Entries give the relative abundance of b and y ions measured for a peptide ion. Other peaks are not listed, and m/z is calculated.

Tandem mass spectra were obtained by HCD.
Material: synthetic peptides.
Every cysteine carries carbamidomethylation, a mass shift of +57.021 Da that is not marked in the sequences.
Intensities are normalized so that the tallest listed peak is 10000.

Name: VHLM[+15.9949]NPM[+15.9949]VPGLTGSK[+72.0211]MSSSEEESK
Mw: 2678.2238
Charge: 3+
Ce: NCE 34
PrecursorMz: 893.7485
MZ | Abund | Ion
1725.785 | 890 | y16
1458.626 | 1831 | y13
1357.579 | 1979 | y12
1300.557 | 849 | y11
1221.612 | 615 | b11
1213.525 | 1071 | y10
1165.513 | 742 | y21 2+
1108.528 | 836 | b10
1013.409 | 4033 | y9
954.454 | 6260 | b8
882.369 | 6948 | y8
863.396 | 2035 | y16 2+
855.385 | 2568 | b7
795.337 | 2583 | y7
708.305 | 2603 | y6
621.273 | 712 | y5
611.297 | 10000 | b5
497.254 | 1912 | b4
492.230 | 1700 | y4
428.196 | 789 | b7 2+
363.187 | 1329 | y3
354.679 | 2983 | b6 2+
350.219 | 1971 | b3
237.135 | 1302 | b2
234.145 | 4033 | y2
147.113 | 3020 | y1

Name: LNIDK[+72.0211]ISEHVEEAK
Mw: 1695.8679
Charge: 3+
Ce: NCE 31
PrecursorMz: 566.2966
MZ | Abund | Ion
1356.664 | 493 | y11
1241.637 | 195 | y10
1041.521 | 3772 | y9
928.437 | 5645 | y8
841.405 | 776 | y7
792.399 | 1781 | y13 2+
775.888 | 510 | b13 2+
769.445 | 64 | b6
740.370 | 990 | b12 2+
735.378 | 2595 | y12 2+
712.362 | 1550 | y6
678.836 | 5698 | y11 2+
656.361 | 324 | b5
621.322 | 3770 | y10 2+
611.327 | 295 | b10 2+
575.304 | 1373 | y5
561.793 | 71 | b9 2+
521.264 | 1169 | y9 2+
493.264 | 493 | b8 2+
476.235 | 2021 | y4
464.722 | 762 | y8 2+
456.245 | 815 | b4
421.206 | 70 | y7 2+
356.685 | 422 | y6 2+
347.193 | 920 | y3
341.218 | 363 | b3
288.155 | 731 | y5 2+
228.134 | 10000 | b2
218.150 | 4331 | y2
147.113 | 3669 | y1

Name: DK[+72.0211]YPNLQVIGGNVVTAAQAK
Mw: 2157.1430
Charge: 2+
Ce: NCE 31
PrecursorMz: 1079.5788
MZ | Abund | Ion
1741.912 | 33 | b16
1679.944 | 966 | y17
1582.891 | 80 | y16
1569.827 | 42 | b14
1470.759 | 36 | b13
1468.848 | 269 | y15
1355.764 | 1158 | y14
1257.647 | 93 | b11
1227.706 | 2108 | y13
1200.626 | 85 | b10
1143.604 | 132 | b9
1128.637 | 5244 | y12
1030.520 | 417 | b8
1015.553 | 6792 | y11
958.532 | 1650 | y10
931.452 | 489 | b7
922.007 | 529 | y18 2+
906.978 | 19 | b17 2+
901.510 | 531 | y9
871.460 | 196 | b16 2+
840.476 | 1494 | y17 2+
803.393 | 1818 | b6
787.467 | 670 | y8
734.928 | 96 | y15 2+
690.309 | 327 | b5
688.399 | 1655 | y7
629.327 | 79 | b11 2+
589.330 | 3047 | y6
576.266 | 161 | b4
488.283 | 2274 | y5
479.214 | 5112 | b3
417.246 | 2146 | y4
346.208 | 1177 | y3
316.150 | 10000 | b2
218.150 | 1115 | y2
147.113 | 821 | y1

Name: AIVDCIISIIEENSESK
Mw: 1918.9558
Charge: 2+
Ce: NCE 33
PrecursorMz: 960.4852
MZ | Abund | Ion
1735.842 | 576 | y15
1636.773 | 1688 | y14
1521.746 | 1048 | y13
1361.716 | 1913 | y12
1248.632 | 7886 | y11
1135.548 | 10000 | y10
1048.516 | 3101 | y9
935.432 | 6660 | y8
872.455 | 264 | b8
822.348 | 4248 | y7
785.423 | 395 | b7
693.305 | 2700 | y6
672.339 | 1368 | b6
564.262 | 2917 | y5
559.254 | 2048 | b5
450.219 | 1586 | y4
399.224 | 1302 | b4
363.187 | 412 | y3
284.197 | 1007 | b3
234.145 | 1409 | y2
185.128 | 5205 | b2
147.113 | 463 | y1

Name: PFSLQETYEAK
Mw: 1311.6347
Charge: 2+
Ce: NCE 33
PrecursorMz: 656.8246
MZ | Abund | Ion
1215.589 | 5327 | y10
1095.499 | 237 | b9
1068.521 | 10000 | y9
981.489 | 2686 | y8
966.457 | 246 | b8
868.405 | 3472 | y7
803.393 | 549 | b7
740.346 | 3079 | y6
702.346 | 565 | b6
611.304 | 2734 | y5
573.303 | 656 | b5
510.256 | 2081 | y4
445.245 | 541 | b4
347.193 | 1198 | y3
332.160 | 4558 | b3
245.128 | 5098 | b2
218.150 | 3562 | y2
147.113 | 1774 | y1

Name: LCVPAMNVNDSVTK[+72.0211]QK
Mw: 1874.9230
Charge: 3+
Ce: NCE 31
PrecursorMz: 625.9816
MZ | Abund | Ion
1204.617 | 345 | y10
1201.534 | 114 | b11
999.475 | 188 | b9
991.505 | 3279 | y8
881.927 | 439 | y15 2+
877.463 | 3120 | y7
786.364 | 656 | b7
762.436 | 2488 | y6
752.377 | 681 | y13 2+
703.851 | 110 | y12 2+
668.332 | 385 | y11 2+
576.335 | 4529 | y4
541.280 | 1864 | b5
475.287 | 1298 | y3
439.235 | 224 | y7 2+
381.721 | 342 | y6 2+
373.190 | 1604 | b3
288.671 | 598 | y4 2+
275.171 | 1895 | y2
147.113 | 10000 | y1

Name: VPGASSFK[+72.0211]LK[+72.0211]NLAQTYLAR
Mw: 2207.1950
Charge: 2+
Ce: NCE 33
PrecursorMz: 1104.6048
MZ | Abund | Ion
1884.023 | 2109 | y15
1796.990 | 2639 | y14
1709.958 | 2654 | y13
1562.890 | 5737 | y12
1457.800 | 3071 | b13
1362.774 | 10000 | y11
1249.690 | 8628 | y10
1055.071 | 1898 | y18 2+
1049.574 | 9668 | y9
959.520 | 879 | b9
935.531 | 2815 | y8
846.436 | 1194 | b8
822.447 | 5396 | y7
751.410 | 3108 | y6
623.351 | 2639 | y5
522.303 | 1075 | y4
412.219 | 674 | b5
359.240 | 1509 | y3
325.187 | 1615 | b4
254.150 | 1722 | b3
246.156 | 1331 | y2
197.128 | 1763 | b2
175.119 | 5601 | y1

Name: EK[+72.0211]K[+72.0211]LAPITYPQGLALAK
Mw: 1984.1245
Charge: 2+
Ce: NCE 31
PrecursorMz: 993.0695
MZ | Abund | Ion
1655.973 | 401 | y15
1583.868 | 38 | b13
1470.784 | 17 | b12
1455.857 | 1070 | y14
1342.773 | 2260 | y13
1285.704 | 33 | b10
1271.736 | 10000 | y12
1188.651 | 21 | b9
1174.683 | 272 | y11
1061.599 | 1974 | y10
1025.588 | 111 | b8
960.551 | 1327 | y9
928.548 | 9 | y16 2+
884.498 | 104 | b15 2+
828.490 | 37 | y15 2+
811.456 | 47 | b6
797.488 | 5908 | y8
728.432 | 74 | y14 2+
714.403 | 923 | b5
643.366 | 986 | b4
643.356 | 986 | b10 2+
636.372 | 516 | y12 2+
572.377 | 1044 | y6
530.282 | 4700 | b3
515.355 | 281 | y5
402.271 | 787 | y4
331.234 | 642 | y3
330.166 | 2952 | b2
218.150 | 803 | y2
147.113 | 632 | y1

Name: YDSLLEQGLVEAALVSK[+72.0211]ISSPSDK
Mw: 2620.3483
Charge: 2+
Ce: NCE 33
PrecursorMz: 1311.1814
MZ | Abund | Ion
1602.859 | 1639 | y15
1503.790 | 2930 | y14
1374.747 | 2612 | y13
1232.673 | 2092 | y11
1119.589 | 3271 | y10
1020.521 | 8794 | y9
933.489 | 2384 | y8
733.373 | 4937 | y7
620.289 | 6411 | y6
533.257 | 4880 | y5
446.225 | 10000 | y4
366.130 | 4646 | b3
279.098 | 4060 | b2
262.140 | 2634 | y2
147.113 | 2020 | y1

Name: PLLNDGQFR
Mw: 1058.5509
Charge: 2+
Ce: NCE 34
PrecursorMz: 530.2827
MZ | Abund | Ion
962.505 | 4124 | y8
849.421 | 10000 | y7
736.337 | 5156 | y6
622.294 | 898 | y5
553.298 | 269 | b5
507.267 | 3699 | y4
438.271 | 210 | b4
324.228 | 479 | b3
322.187 | 285 | y2
211.144 | 4224 | b2
175.119 | 2634 | y1

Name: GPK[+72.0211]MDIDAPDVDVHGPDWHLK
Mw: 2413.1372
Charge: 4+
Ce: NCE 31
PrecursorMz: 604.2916
MZ | Abund | Ion
1417.686 | 136 | y12
1326.588 | 312 | b12
1302.659 | 146 | y11
1203.591 | 439 | y10
1088.564 | 941 | y9
989.495 | 2739 | y8
900.413 | 342 | b8
852.436 | 5337 | y7
850.905 | 2180 | y15 2+
829.376 | 4307 | b7
795.415 | 1366 | y6
793.392 | 1716 | y14 2+
786.379 | 165 | y20 3+
757.873 | 10000 | y13 2+
714.349 | 3574 | b6
709.347 | 6284 | y12 2+
698.362 | 295 | y5
673.304 | 277 | b18 3+
651.833 | 2054 | y11 2+
601.265 | 9517 | b5
583.335 | 4253 | y4
544.785 | 3149 | y9 2+
529.263 | 815 | y14 3+
505.584 | 9497 | y13 3+
495.251 | 1089 | y8 2+
486.238 | 2178 | b4
426.722 | 328 | y7 2+
415.192 | 1240 | b7 2+
398.211 | 561 | y6 2+
397.256 | 911 | y3
355.198 | 7808 | b3
349.685 | 185 | y5 2+
301.136 | 1342 | b5 2+
260.197 | 2646 | y2
147.113 | 4873 | y1

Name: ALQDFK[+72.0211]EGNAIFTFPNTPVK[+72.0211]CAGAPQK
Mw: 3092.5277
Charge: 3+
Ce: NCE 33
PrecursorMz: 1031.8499
MZ | Abund | Ion
1259.627 | 750 | b11
1146.543 | 6987 | b10
1075.505 | 1544 | b9
933.457 | 954 | b16 2+
904.441 | 1320 | b7
775.398 | 1365 | b6
575.282 | 1313 | b5
573.775 | 1714 | b10 2+
571.320 | 2749 | y6
500.283 | 1493 | y5
443.261 | 859 | y4
428.214 | 1311 | b4
372.224 | 10000 | y3
313.187 | 1057 | b3
185.128 | 1719 | b2
147.113 | 2157 | y1

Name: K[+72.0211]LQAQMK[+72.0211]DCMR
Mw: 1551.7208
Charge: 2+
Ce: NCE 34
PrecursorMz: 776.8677
MZ | Abund | Ion
772.402 | 497 | b6
641.362 | 576 | b5
513.303 | 1947 | b4
442.266 | 9473 | b3
314.207 | 10000 | b2
306.159 | 1509 | y2
175.119 | 4216 | y1

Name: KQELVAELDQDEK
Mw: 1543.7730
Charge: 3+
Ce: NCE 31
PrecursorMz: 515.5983
MZ | Abund | Ion
1046.500 | 235 | y9
947.432 | 3171 | y8
876.395 | 633 | y7
798.436 | 4768 | b7
747.352 | 5894 | y6
669.393 | 5718 | b6
644.817 | 129 | y11 2+
634.268 | 4663 | y5
598.356 | 4082 | b5
580.296 | 1176 | y10 2+
519.241 | 922 | y4
513.777 | 1472 | b9 2+
499.287 | 10000 | b4
474.219 | 1781 | y8 2+
438.701 | 246 | y7 2+
399.721 | 812 | b7 2+
391.182 | 1621 | y3
386.203 | 148 | b3
299.682 | 167 | b5 2+
276.155 | 4321 | y2
257.161 | 1339 | b2
147.113 | 6738 | y1